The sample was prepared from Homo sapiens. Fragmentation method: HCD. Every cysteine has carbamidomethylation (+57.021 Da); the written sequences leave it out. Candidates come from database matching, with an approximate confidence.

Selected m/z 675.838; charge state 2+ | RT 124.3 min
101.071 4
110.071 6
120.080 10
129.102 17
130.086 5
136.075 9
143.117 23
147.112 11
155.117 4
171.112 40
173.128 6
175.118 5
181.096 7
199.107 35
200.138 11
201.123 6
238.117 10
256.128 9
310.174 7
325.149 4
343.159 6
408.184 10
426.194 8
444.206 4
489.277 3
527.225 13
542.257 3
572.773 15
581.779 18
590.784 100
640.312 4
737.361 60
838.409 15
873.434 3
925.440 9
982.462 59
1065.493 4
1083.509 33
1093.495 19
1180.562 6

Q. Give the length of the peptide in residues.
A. 13 residues long.

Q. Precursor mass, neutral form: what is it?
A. With 1.00728 as the proton mass, (m/z − 1.00728) × 2 = 1349.661 Da.

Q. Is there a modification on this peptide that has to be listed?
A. Modifications to report: none.

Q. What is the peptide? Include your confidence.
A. GLPTGSTPLGCYK [99%]

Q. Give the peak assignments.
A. y11^2 590.784; y6 737.361; y9 982.462; b2 171.112; int. PT 199.107; y10 1083.509; a2 143.117; y11-18^2 581.779; y1-18 129.102; y7 838.409; y4 527.225; y1 147.112; int. PTG-18 238.117; y8 925.440; int. PTG 256.128; imm(Y) 136.075; int. PT-18 181.096; y2 310.174; y11 1180.562; int. PTGS 343.159; y1-17 130.086; int. PTGST 444.206; y5 640.312; y10-18 1065.493; y10^2 542.257

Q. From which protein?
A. Glucosamine-6-phosphate deaminase 1 (GNPDA1, P46926), residues 38 to 50 (shared; other genes: 1).

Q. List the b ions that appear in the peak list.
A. b2.

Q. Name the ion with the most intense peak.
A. At m/z 590.784 the ion is y11^2, which denotes the last 11 residues (PTGSTPLGCYK), charge 2+.